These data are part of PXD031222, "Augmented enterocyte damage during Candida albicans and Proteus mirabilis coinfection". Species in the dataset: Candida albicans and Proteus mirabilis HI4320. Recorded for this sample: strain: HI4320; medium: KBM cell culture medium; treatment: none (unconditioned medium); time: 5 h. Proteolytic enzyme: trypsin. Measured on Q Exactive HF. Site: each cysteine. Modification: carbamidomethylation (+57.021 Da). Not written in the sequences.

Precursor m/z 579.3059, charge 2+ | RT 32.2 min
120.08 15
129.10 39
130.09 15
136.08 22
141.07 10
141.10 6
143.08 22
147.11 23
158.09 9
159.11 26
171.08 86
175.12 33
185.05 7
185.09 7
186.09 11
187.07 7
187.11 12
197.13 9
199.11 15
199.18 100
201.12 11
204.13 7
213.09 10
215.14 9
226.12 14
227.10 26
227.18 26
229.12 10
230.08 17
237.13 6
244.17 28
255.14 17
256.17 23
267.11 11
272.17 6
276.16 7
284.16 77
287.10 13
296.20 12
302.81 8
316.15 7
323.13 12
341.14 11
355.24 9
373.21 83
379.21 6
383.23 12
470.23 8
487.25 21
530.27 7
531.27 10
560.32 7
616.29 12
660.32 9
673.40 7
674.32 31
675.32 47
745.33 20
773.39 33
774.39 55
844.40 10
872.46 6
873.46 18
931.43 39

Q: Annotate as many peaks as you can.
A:
* 147.11 = y_1 +K
* 276.16 = y_2 +E
* 373.21 = y_3 +P
* 487.25 = y_4 +N
* 616.29 = y_5 +E
* 745.33 = y_6 +E
* 844.40 = y_7 +V
* 931.43 = y_8 +S
* 227.18 = b_2 +LL
* 129.10 = y_1-H2O
* 130.09 = y_1-NH3
* 470.23 = y_4-NH3
* 296.20 = b_3-H2O
* 199.18 = a_2
* 316.15 = internal SVE
* 323.13 = internal ENP-H2O
* 341.14 = internal ENP

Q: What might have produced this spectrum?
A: LLSVEENPEK
Confidence: almost certain, 99%

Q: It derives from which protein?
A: Glutathione synthetase (gshB, B4EUS2, Proteus mirabilis), residues 56 to 65.

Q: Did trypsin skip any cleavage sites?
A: There are none.

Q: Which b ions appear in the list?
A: b2.